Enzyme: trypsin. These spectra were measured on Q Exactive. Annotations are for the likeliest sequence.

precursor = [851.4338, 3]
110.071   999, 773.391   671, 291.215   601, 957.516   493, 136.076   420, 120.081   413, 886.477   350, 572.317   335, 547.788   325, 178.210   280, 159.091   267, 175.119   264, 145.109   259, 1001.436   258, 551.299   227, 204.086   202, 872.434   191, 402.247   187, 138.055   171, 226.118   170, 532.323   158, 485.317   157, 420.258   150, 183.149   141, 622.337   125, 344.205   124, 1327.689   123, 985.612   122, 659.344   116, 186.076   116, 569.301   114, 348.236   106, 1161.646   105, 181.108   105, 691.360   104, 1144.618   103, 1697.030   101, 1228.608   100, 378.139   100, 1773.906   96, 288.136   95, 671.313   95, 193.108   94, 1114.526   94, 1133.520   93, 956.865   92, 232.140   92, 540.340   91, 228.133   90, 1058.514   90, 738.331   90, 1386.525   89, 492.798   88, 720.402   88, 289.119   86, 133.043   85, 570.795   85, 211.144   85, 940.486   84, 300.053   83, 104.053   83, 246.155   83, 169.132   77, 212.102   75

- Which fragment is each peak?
    291.215 y(1)+ +K(itraq4)
  420.258 y(2)+ +E
  551.299 y(3)+ +M
  622.337 y(4)+ +A
  872.434 y(6)+ +SY
  1058.514 y(7)+ +W
  1228.608 y(9)+ +GL
  1327.689 y(10)+ +V
  344.205 b(2)+ +(itraq4)-AQ
  572.317 b(4)+ +ID
  659.344 b(5)+ +S
  773.391 b(6)+ +N
  886.477 b(7)+ +I
  957.516 b(8)+ +A
  547.788 b(9)++ +H
  691.360 b(12)++ +MVG
  402.247 y(2)-H2O+
  940.486 b(8)-NH3+
  228.133 internal NI
  288.136 internal MVG
  104.053 Imm-M
  110.071 Imm-H
  136.076 Imm-Y
  159.091 Imm-W
  145.109 cleaved tag

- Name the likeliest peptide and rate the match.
    (itraq4)-AQIDSNIAHMVGLWSYAMEK(itraq4) (confidence 99%)

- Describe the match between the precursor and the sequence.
  Theoretical m/z = 851.4342, thus error = -0.4 ppm.

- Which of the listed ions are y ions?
  y1, y2, y3, y4, y6, y7, y9 and y10.